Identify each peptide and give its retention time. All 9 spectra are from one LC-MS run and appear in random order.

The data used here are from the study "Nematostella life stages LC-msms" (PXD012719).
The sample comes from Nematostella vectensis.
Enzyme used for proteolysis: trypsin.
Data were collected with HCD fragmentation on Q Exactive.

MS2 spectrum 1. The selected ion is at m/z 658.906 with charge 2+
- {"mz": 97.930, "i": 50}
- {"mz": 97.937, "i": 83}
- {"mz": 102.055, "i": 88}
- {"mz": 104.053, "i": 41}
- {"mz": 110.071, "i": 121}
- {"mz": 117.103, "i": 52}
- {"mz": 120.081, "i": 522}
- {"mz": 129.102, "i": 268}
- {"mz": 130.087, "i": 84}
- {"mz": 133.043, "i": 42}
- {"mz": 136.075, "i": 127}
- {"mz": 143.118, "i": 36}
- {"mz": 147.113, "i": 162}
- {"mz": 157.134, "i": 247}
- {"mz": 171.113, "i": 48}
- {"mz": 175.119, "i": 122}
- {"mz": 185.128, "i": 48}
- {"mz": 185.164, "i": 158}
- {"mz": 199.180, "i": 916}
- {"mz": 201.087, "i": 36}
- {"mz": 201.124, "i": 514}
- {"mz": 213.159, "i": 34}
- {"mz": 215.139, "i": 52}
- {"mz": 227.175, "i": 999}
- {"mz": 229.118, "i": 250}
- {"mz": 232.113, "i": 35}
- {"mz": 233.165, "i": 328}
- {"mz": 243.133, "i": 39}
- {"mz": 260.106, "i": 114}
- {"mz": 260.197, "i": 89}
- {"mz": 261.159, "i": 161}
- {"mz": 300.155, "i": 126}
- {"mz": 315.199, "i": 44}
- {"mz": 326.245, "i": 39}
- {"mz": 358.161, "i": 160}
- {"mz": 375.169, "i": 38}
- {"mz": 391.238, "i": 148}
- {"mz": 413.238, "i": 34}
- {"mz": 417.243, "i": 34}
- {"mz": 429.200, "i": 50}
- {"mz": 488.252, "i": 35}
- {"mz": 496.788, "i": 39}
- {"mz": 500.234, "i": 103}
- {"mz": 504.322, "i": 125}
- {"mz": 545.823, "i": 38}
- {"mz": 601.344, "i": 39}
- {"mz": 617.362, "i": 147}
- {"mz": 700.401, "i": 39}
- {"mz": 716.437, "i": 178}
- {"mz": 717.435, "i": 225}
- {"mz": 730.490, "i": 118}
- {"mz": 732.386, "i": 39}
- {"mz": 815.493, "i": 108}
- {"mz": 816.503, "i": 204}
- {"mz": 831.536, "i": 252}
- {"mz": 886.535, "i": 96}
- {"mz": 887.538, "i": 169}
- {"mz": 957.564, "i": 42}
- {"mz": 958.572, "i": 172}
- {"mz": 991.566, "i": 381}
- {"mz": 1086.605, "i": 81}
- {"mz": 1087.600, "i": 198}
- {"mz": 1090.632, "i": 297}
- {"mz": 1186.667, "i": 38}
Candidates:
  LLVC[Carbamidomethyl]TLLLMLK (0.99)
Assignments: 147.113 = y1+ | 260.197 = y2+ | 391.238 = y3+ | 504.322 = y4+ | 730.490 = y6+ | 831.536 = y7+ | 991.566 = y8+ | 1090.632 = y9+ | 545.823 = y9++ | 227.175 = b2+ | 326.245 = b3+ | 700.401 = b6+ | 129.102 = y1-H2O+ | 130.087 = y1-NH3+ | 199.180 = a2+ | 375.169 = internal C[Carbamidomethyl]TL | 488.252 = internal C[Carbamidomethyl]TLL | 104.053 = immonium M | 133.043 = immonium C(cam)
Probable co-eluting peptide: DLEAAVVSLLER (2+), giving 175.119 = y1+ | 229.118 = b2+ | 358.161 = b3+ | 417.243 = y3+ | 429.200 = b4+ | 500.234 = b5+ | 617.362 = y5+ | 815.493 = y7+ | 886.535 = y8+
Recorded at 145.9 min

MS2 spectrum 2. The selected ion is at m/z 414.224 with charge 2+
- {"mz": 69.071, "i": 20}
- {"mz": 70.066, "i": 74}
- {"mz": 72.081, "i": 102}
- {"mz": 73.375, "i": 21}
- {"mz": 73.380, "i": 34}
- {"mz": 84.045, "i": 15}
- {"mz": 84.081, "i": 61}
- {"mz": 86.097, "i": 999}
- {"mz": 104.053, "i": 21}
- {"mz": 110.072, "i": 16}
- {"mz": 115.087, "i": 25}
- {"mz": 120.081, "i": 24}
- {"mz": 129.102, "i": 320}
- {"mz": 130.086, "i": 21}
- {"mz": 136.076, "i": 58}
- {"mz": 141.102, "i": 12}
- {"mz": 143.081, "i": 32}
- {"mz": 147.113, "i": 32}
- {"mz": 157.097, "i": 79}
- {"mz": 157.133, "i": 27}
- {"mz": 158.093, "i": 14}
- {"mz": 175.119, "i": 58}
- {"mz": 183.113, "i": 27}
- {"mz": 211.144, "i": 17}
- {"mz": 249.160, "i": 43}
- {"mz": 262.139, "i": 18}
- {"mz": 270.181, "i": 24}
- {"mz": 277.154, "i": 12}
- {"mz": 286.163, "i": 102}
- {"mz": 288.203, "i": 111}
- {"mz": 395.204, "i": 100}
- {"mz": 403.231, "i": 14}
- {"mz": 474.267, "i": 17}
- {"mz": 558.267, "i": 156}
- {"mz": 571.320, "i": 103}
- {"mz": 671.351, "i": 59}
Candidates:
  GVIYGYR (0.95)
Assignments: 175.119 = y1+ | 395.204 = y3+ | 558.267 = y4+ | 671.351 = y5+ | 157.097 = b2+ | 270.181 = b3+ | 158.093 = y1-NH3+ | 129.102 = a2+ | 249.160 = internal IY-CO | 277.154 = internal IY | 72.081 = immonium V | 86.097 = immonium L/I | 136.076 = immonium Y
Recorded at 55.4 min

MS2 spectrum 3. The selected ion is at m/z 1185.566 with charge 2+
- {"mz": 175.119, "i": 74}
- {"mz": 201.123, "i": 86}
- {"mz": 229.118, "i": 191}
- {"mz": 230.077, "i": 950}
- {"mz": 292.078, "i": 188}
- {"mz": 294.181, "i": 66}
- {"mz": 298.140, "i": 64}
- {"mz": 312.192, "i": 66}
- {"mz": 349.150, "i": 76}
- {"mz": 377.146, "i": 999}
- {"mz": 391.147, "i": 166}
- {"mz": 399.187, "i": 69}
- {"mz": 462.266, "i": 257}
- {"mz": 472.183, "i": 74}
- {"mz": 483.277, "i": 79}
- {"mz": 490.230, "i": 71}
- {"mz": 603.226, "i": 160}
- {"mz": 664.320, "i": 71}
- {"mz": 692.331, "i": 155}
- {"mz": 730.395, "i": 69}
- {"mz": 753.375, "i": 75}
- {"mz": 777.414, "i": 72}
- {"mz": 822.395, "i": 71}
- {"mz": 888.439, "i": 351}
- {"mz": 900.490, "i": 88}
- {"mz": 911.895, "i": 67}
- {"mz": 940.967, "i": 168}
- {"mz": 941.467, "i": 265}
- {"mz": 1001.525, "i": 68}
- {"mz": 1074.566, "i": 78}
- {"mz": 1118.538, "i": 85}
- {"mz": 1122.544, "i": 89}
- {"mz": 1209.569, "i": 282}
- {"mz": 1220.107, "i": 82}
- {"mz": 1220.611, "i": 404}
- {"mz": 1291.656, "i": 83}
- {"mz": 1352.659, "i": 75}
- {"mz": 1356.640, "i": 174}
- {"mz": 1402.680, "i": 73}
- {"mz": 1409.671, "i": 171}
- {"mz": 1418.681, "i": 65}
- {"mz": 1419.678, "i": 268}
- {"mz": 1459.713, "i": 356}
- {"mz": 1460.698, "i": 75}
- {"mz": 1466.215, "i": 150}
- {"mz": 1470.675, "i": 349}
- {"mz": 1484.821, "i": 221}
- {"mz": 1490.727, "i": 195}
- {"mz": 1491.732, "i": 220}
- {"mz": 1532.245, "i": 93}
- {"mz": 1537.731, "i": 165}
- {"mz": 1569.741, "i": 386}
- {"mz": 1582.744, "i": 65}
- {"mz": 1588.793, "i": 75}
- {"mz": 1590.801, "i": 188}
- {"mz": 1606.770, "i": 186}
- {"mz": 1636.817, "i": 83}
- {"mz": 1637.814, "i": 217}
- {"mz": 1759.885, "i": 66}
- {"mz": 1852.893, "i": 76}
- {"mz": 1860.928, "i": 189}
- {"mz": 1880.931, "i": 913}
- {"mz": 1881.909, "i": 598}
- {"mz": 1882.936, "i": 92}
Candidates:
  DNFIPTIVNFSTEDISDSVTR (0.90)
Assignments: 175.119 = y1+ | 462.266 = y4+ | 664.320 = y6+ | 777.414 = y7+ | 1122.544 = y10+ | 1209.569 = y11+ | 1356.640 = y12+ | 1470.675 = y13+ | 1569.741 = y14+ | 1880.931 = y17+ | 940.967 = y17++ | 230.077 = b2+ | 377.146 = b3+ | 490.230 = b4+ | 900.490 = b8+ | 1460.698 = b13-H2O+ | 349.150 = a3+ | 201.123 = internal IS | 229.118 = internal DI | 294.181 = internal IPT-H2O | 312.192 = internal IPT | 941.467 = y17++ iso1
Recorded at 137.8 min

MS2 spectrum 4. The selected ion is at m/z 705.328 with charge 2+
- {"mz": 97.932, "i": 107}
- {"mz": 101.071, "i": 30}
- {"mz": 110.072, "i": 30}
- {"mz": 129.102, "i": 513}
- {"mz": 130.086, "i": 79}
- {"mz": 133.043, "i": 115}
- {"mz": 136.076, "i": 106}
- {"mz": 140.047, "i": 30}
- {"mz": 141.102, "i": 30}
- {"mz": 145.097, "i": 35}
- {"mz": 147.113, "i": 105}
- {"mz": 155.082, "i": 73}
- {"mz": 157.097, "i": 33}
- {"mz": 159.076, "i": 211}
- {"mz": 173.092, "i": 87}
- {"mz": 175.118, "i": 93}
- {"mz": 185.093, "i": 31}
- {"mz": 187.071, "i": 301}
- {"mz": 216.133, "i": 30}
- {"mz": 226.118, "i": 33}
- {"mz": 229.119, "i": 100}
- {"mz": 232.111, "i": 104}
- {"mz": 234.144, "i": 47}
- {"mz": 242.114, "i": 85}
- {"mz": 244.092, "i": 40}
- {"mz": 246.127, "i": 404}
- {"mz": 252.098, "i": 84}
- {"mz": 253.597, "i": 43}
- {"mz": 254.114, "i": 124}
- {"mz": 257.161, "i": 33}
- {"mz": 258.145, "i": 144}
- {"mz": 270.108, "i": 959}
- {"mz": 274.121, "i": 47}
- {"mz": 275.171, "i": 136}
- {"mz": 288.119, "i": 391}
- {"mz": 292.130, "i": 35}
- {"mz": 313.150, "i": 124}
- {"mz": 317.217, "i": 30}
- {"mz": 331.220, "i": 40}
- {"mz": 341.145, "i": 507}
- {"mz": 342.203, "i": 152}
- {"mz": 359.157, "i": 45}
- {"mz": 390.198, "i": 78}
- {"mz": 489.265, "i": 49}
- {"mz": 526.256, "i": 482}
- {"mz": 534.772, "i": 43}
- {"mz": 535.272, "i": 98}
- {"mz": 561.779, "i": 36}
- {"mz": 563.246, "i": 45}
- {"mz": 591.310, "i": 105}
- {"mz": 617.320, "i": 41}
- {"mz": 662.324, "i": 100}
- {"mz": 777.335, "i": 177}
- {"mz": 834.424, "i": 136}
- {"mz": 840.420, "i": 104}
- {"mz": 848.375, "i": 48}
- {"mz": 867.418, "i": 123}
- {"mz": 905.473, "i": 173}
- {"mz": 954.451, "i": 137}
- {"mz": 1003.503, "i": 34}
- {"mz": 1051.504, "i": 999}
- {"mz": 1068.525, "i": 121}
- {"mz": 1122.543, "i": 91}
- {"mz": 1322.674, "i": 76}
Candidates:
  DATAPSSYQVDQK (0.99)
Assignments: 147.113 = y1+ | 275.171 = y2+ | 390.198 = y3+ | 489.265 = y4+ | 617.320 = y5+ | 867.418 = y7+ | 954.451 = y8+ | 1051.504 = y9+ | 526.256 = y9++ | 1122.543 = y10+ | 561.779 = y10++ | 187.071 = b2+ | 288.119 = b3+ | 359.157 = b4+ | 129.102 = y1-H2O+ | 130.086 = y1-NH3+ | 257.161 = y2-H2O+ | 258.145 = y2-NH3+ | 270.108 = b3-H2O+ | 341.145 = b4-H2O+ | 159.076 = a2+ | 145.097 = internal AT-CO | 155.082 = internal AT-H2O | 157.097 = internal PS-CO | 173.092 = internal AT | 185.093 = internal PS | 244.092 = internal DQ | 292.130 = internal YQ | 563.246 = internal PSSYQ | 101.071 = immonium Q | 136.076 = immonium Y
Recorded at 51.9 min

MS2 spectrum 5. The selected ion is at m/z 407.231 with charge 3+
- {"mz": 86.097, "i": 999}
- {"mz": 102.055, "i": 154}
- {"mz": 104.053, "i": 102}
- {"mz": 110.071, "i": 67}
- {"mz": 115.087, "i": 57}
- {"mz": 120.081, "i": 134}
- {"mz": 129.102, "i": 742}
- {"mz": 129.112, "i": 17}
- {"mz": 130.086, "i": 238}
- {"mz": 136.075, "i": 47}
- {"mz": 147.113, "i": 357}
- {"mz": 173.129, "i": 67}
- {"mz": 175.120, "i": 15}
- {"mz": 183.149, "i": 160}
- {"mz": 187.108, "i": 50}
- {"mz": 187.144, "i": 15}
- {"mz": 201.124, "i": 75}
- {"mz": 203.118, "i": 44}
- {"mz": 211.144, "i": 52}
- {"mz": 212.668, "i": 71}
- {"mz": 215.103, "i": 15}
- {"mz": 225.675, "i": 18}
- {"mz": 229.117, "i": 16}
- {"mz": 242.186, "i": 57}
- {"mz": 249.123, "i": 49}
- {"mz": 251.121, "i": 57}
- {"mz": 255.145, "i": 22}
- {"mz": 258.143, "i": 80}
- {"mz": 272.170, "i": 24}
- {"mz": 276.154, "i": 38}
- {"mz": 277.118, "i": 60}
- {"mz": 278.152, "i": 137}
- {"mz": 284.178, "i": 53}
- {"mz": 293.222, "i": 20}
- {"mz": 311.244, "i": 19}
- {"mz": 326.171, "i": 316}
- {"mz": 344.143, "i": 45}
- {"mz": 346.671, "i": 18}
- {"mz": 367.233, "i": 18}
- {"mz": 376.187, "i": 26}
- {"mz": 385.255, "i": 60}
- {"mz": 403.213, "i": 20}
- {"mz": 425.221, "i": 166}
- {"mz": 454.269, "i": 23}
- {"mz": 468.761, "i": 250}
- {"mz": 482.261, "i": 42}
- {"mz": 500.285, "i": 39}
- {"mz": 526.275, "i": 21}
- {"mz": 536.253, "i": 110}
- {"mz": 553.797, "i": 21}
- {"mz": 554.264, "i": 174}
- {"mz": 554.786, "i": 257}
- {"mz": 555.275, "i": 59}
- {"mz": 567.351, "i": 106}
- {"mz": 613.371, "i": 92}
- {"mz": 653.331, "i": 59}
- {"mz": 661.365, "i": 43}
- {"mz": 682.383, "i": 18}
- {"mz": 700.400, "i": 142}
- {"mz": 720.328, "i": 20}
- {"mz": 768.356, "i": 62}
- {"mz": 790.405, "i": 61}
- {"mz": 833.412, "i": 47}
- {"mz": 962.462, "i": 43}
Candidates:
  LKPIDVEFMK (0.99)
Assignments: 147.113 = y1+ | 278.152 = y2+ | 425.221 = y3+ | 554.264 = y4+ | 653.331 = y5+ | 768.356 = y6+ | 553.797 = y9++ | 242.186 = b2+ | 567.351 = b5+ | 284.178 = b5++ | 129.102 = y1-H2O+ | 130.086 = y1-NH3+ | 536.253 = y4-H2O+ | 311.244 = a3+ | 183.149 = internal PI-CO | 187.108 = internal DV-CO | 201.124 = internal ID-CO | 211.144 = internal PI | 215.103 = internal DV | 229.117 = internal ID | 249.123 = internal EF-CO | 277.118 = internal EF | 326.171 = internal PID | 344.143 = internal DVE | 376.187 = internal VEF | 454.269 = internal KPID | 86.097 = immonium L/I | 102.055 = immonium E | 104.053 = immonium M | 120.081 = immonium F
Recorded at 78.5 min

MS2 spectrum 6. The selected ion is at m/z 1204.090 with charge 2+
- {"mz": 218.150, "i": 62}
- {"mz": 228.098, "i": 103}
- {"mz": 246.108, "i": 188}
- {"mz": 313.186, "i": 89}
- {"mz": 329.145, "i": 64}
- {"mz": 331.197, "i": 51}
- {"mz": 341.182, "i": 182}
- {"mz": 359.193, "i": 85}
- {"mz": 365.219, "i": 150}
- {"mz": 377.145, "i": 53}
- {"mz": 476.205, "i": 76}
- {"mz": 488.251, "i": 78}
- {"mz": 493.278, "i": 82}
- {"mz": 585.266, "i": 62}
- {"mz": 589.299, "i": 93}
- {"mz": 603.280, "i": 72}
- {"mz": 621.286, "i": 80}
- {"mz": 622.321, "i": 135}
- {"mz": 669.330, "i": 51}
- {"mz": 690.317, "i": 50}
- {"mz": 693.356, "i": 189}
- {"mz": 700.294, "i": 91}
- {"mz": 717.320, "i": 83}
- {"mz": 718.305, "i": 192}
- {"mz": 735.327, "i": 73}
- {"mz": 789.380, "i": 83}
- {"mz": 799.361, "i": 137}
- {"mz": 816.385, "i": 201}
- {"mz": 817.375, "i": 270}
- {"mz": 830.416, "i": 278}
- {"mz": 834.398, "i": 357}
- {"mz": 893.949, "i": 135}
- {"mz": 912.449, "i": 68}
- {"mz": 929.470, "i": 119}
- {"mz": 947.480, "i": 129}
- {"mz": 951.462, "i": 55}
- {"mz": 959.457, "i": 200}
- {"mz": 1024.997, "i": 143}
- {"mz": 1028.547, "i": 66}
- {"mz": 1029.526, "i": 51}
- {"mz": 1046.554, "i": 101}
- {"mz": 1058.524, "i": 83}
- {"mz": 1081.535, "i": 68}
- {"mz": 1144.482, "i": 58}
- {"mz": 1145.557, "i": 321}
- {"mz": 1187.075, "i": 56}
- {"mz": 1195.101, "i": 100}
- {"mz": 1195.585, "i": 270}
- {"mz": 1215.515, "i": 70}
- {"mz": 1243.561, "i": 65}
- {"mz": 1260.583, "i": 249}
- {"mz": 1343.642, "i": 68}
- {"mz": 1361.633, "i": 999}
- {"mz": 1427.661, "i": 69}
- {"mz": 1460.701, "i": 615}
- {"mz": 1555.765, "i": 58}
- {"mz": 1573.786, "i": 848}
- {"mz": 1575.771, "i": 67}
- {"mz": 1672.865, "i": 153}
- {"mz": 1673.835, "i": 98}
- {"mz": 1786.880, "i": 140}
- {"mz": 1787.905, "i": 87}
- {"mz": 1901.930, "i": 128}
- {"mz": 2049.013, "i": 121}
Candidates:
  SGTIFDNVLVTDSVEHAEQFAK (0.99)
Assignments: 218.150 = y2+ | 365.219 = y3+ | 493.278 = y4+ | 622.321 = y5+ | 693.356 = y6+ | 830.416 = y7+ | 959.457 = y8+ | 1058.524 = y9+ | 1145.557 = y10+ | 1260.583 = y11+ | 1361.633 = y12+ | 1460.701 = y13+ | 1573.786 = y14+ | 1672.865 = y15+ | 1786.880 = y16+ | 893.949 = y16++ | 1901.930 = y17+ | 951.462 = y17++ | 2049.013 = y18+ | 1024.997 = y18++ | 1081.535 = y19++ | 246.108 = b3+ | 359.193 = b4+ | 621.286 = b6+ | 735.327 = b7+ | 834.398 = b8+ | 947.480 = b9+ | 1046.554 = b10+ | 1243.561 = y11-NH3+ | 1555.765 = y14-H2O+ | 228.098 = b3-H2O+ | 341.182 = b4-H2O+ | 488.251 = b5-H2O+ | 603.280 = b6-H2O+ | 717.320 = b7-H2O+ | 718.305 = b7-NH3+ | 816.385 = b8-H2O+ | 817.375 = b8-NH3+ | 929.470 = b9-H2O+ | 1028.547 = b10-H2O+ | 1029.526 = b10-NH3+ | 331.197 = a4+ | 1195.101 = p-H2O++ | 1195.585 = p-NH3++ | 329.145 = internal DNV | 377.145 = internal FDN
Recorded at 121.3 min

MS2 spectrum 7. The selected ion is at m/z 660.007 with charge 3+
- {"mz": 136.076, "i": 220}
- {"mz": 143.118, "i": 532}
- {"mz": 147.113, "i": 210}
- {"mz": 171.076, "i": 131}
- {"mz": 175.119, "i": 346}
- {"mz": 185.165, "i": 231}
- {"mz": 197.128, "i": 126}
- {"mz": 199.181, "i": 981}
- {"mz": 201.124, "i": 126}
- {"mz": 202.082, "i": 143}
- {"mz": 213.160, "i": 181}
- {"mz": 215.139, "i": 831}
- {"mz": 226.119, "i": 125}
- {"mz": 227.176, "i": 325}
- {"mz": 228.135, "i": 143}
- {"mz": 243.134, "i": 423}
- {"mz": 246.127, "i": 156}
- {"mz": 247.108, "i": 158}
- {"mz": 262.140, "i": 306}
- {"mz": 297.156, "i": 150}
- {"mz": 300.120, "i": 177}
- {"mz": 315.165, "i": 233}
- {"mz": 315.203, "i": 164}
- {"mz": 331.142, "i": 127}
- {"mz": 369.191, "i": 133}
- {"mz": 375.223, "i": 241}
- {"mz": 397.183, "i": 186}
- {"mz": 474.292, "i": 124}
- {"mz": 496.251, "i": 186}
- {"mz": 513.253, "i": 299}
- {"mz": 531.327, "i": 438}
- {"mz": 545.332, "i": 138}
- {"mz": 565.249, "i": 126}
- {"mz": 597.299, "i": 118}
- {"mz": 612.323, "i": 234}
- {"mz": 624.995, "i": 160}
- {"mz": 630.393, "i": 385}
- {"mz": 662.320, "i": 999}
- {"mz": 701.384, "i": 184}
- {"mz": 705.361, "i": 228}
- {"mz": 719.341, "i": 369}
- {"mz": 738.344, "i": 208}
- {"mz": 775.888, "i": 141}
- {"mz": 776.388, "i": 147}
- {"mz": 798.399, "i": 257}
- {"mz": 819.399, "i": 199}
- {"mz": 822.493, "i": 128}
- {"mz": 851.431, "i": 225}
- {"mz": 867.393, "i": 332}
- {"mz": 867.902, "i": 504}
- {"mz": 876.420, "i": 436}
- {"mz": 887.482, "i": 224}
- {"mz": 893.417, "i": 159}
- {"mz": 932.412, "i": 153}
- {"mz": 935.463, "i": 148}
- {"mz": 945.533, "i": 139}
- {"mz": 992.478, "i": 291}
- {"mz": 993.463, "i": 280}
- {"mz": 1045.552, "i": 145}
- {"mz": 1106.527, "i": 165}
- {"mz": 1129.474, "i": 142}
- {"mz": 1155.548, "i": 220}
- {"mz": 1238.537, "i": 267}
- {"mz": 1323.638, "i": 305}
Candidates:
  LLNSLNPAYGHWVGSHGR (0.99)
Assignments: 175.119 = y1+ | 513.253 = y5+ | 612.323 = y6+ | 798.399 = y7+ | 935.463 = y8+ | 992.478 = y9+ | 1155.548 = y10+ | 1323.638 = y12+ | 662.320 = y12++ | 719.341 = y13++ | 775.888 = y14++ | 819.399 = y15++ | 876.420 = y16++ | 227.176 = b2+ | 867.902 = y16-NH3++ | 199.181 = a2+ | 297.156 = internal LNS-H2O | 315.165 = internal LNS | 136.076 = immonium Y | 776.388 = y14++ iso1
Recorded at 72.1 min

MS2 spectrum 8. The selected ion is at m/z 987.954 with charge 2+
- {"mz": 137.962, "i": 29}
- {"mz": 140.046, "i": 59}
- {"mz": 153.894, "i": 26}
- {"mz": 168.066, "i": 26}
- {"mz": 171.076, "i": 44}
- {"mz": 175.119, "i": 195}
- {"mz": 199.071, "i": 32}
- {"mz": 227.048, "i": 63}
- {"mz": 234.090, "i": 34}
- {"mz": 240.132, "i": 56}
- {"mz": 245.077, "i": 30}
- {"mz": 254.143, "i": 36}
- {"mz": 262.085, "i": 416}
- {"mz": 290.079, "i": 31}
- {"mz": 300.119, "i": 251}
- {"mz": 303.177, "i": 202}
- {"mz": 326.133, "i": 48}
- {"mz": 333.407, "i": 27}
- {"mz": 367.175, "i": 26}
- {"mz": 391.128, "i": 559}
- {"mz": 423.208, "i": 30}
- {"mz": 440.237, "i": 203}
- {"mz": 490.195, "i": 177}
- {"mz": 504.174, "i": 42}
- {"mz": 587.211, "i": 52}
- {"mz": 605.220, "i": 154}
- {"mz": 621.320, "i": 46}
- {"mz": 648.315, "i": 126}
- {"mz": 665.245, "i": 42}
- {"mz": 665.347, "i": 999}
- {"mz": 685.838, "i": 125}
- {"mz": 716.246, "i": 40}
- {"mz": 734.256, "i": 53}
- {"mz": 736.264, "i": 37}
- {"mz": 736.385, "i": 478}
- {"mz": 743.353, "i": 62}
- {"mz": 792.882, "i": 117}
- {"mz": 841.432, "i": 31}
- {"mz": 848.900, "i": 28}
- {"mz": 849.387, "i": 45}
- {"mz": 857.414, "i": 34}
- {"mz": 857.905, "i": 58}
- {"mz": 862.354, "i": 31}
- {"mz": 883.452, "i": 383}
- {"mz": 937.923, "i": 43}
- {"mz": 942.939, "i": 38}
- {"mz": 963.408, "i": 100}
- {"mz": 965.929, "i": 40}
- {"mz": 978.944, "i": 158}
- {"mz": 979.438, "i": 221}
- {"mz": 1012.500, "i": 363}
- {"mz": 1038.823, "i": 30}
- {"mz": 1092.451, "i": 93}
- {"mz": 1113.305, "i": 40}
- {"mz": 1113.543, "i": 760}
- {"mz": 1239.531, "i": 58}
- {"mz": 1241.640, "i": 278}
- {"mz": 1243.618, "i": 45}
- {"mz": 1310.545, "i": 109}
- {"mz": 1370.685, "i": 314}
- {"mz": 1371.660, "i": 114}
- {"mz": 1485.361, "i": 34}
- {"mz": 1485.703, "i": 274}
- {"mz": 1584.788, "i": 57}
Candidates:
  TC[Carbamidomethyl]EVDEKTEFAPQHQR (0.99)
Assignments: 175.119 = y1+ | 303.177 = y2+ | 440.237 = y3+ | 665.347 = y5+ | 736.385 = y6+ | 883.452 = y7+ | 1012.500 = y8+ | 1113.543 = y9+ | 1241.640 = y10+ | 621.320 = y10++ | 1370.685 = y11+ | 685.838 = y11++ | 1485.703 = y12+ | 743.353 = y12++ | 1584.788 = y13+ | 792.882 = y13++ | 857.414 = y14++ | 262.085 = b2+ | 391.128 = b3+ | 490.195 = b4+ | 605.220 = b5+ | 734.256 = b6+ | 862.354 = b7+ | 963.408 = b8+ | 1092.451 = b9+ | 1239.531 = b10+ | 1310.545 = b11+ | 423.208 = y3-NH3+ | 648.315 = y5-NH3+ | 848.900 = y14-NH3++ | 587.211 = b5-H2O+ | 716.246 = b6-H2O+ | 234.090 = a2+ | 978.944 = p-H2O++ | 979.438 = p-NH3++ | 245.077 = internal DE | 290.079 = internal C[Carbamidomethyl]E | 504.174 = internal C[Carbamidomethyl]EVD
Recorded at 48.9 min

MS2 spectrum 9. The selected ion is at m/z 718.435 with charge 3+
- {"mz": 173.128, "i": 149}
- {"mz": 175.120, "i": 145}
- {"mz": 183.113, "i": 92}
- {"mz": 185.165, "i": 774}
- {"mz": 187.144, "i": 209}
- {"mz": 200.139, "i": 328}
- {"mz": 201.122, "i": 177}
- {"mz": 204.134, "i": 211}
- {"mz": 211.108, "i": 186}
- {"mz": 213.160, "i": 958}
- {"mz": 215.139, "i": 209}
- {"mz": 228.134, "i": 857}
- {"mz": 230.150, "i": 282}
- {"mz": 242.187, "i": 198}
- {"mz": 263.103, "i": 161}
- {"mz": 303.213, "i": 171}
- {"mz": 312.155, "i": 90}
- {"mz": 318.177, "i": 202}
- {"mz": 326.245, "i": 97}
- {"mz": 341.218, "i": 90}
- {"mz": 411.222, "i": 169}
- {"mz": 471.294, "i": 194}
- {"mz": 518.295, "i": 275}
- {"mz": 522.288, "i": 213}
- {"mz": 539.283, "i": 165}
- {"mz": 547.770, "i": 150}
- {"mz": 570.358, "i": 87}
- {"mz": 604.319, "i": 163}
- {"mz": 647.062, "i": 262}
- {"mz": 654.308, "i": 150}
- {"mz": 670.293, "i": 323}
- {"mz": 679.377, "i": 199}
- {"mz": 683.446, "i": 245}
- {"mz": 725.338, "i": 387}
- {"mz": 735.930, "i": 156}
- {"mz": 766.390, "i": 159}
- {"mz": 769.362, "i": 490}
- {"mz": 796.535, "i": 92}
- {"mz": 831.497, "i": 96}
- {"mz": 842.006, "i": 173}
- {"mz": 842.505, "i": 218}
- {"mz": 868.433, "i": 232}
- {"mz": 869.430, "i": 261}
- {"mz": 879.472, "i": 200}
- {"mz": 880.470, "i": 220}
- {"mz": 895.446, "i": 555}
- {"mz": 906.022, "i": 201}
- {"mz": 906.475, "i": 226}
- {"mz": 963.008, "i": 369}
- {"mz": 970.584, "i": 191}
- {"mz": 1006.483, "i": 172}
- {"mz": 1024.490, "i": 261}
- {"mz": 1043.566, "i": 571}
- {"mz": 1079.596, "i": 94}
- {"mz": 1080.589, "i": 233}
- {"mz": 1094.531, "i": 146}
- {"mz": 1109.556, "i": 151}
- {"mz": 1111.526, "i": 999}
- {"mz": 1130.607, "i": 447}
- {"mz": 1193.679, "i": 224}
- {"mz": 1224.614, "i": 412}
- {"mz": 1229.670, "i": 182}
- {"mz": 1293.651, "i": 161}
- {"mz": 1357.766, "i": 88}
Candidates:
  ITKQVIIKVSPDLTVTVNGK (0.99)
Assignments: 204.134 = y2+ | 318.177 = y3+ | 518.295 = y5+ | 831.497 = y8+ | 1043.566 = y10+ | 522.288 = y10++ | 1130.607 = y11+ | 1229.670 = y12+ | 1357.766 = y13+ | 679.377 = y13++ | 735.930 = y14++ | 842.006 = y16++ | 906.022 = y17++ | 647.062 = y18+++ | 215.139 = b2+ | 471.294 = b4+ | 570.358 = b5+ | 683.446 = b6+ | 796.535 = b7+ | 187.144 = a2+ | 326.245 = internal VII | 341.218 = internal QVI | 842.505 = y16++ iso1
Recorded at 82.1 min